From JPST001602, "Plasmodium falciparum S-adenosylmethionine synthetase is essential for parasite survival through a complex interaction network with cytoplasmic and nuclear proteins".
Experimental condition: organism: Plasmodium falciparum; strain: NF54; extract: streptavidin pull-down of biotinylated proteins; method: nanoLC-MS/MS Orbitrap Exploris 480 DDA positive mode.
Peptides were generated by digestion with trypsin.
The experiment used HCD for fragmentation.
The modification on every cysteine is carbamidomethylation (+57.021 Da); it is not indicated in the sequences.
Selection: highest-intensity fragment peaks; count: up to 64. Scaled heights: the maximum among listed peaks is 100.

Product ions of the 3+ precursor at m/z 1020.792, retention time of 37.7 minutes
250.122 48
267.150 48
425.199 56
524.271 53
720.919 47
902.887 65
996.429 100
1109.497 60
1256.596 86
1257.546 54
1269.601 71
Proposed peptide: NYDSNEHLIDDNFNLFLNNEDVDYK [low, 60%]
Measured neutral mass: 3059.354 Da
Fragment annotation:
996.429 y8
1256.596 y10
902.887 b15(2+)
1109.497 y9
425.199 y3
524.271 y4
250.122 a2